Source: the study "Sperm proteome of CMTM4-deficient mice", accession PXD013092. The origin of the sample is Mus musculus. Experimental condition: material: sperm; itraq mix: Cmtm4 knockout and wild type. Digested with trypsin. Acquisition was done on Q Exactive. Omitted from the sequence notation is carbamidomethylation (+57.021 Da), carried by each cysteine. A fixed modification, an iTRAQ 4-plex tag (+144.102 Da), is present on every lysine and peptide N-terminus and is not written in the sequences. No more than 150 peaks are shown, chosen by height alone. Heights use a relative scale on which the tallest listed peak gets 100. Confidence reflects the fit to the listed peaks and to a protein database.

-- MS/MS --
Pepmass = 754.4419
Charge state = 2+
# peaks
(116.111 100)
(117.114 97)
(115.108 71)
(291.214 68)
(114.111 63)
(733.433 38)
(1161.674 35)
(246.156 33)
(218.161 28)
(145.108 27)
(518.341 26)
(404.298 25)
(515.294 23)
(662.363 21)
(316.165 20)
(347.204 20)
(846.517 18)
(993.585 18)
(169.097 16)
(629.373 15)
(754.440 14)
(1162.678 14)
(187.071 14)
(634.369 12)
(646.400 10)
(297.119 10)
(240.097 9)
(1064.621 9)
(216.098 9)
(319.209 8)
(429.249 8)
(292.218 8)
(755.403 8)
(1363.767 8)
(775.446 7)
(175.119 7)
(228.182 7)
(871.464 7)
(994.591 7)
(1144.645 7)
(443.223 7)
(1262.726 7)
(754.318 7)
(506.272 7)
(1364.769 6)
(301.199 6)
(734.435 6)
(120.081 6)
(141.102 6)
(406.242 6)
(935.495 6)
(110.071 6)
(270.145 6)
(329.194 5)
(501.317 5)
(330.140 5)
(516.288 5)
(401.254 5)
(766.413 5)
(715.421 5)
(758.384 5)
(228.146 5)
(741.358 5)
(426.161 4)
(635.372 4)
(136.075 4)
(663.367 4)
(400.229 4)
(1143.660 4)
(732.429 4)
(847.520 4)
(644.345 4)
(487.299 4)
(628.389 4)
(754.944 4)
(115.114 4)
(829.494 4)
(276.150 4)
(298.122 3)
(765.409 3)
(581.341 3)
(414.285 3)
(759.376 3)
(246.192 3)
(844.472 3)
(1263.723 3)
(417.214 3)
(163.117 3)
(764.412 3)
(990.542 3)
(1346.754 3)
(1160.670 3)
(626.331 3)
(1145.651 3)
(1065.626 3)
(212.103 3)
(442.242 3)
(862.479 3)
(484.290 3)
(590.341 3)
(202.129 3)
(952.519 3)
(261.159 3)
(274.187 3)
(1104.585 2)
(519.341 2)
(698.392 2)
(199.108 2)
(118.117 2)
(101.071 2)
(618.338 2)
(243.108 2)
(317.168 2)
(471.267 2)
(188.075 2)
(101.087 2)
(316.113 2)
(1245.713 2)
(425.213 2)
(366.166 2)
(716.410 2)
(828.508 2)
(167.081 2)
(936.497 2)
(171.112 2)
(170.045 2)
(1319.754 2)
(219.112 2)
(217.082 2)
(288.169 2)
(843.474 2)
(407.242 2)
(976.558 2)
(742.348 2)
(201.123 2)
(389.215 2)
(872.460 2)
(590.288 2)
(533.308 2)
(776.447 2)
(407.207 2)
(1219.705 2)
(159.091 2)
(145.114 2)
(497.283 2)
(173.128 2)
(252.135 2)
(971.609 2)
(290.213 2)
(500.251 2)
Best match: TTPAFLSQNIK
Estimated probability: 99%
Modifications: only the fixed ones; Formula: C63[13C]6H114N16[15N]2O19; Theoretical neutral mass: 1506.8650 Da; Precursor mass error: +2.8 ppm; Intensity explained: 79%; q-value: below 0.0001; Protein match: Izumo sperm-egg fusion protein 4 (Izumo4, D3Z690); Taxon: Mus musculus; Measured neutral mass: 1506.869 Da
What each peak is: imm. Q 101.071, reporter 114.111, reporter 115.108, reporter 115.114, reporter 116.111, reporter 117.114, reporter M+1 118.117, imm. F 120.081, PA-CO internal 141.102, intact tag 145.108, PA internal 169.097, TP-CO internal 171.112, LS-CO internal 173.128, TP internal 199.108, LS internal 201.123, SQ internal 216.098, a1 218.161, AF internal 219.112, QN internal 243.108, b1 246.156, TPA-H2O internal 252.135, FL internal 261.159, TPA internal 270.145, y1-NH3 274.187, y1 291.214, y1 M+1 292.218, PAF internal 316.165, PAF internal M+1 317.168, a2 319.209, b2-H2O 329.194, SQN internal 330.140, b2 347.204, y2 404.298, TPAF internal 417.214, PAFL internal 429.249, LSQN internal 443.223, a4 487.299, b4-H2O 497.283, y3-NH3 501.317, b4 515.294, y3 518.341, y3 M+1 519.341, y9²⁺ 581.341, y4-H2O 628.389, y4-NH3 629.373, a5 634.369, a5 M+1 635.372, y4 646.400, b5 662.363, b5 M+1 663.367, y5-H2O 715.421, y5-NH3 716.410, y5 733.433, y5 M+1 734.435, precursor²⁺ 754.440, precursor²⁺ M+1 754.944, b6 775.446, b6 M+1 776.447, y6-H2O 828.508, y6-NH3 829.494, b7-H2O 844.472, y6 846.517, y6 M+1 847.520, b7 862.479, y7-NH3 976.558, b8 990.542, y7 993.585, y7 M+1 994.591, y8 1064.621, y8 M+1 1065.626, b9 1104.585, y9-H2O 1143.660, y9-NH3 1144.645, y9-NH3 M+1 1145.651, y9 1161.674, y9 M+1 1162.678, y10 1262.726, y10 M+1 1263.723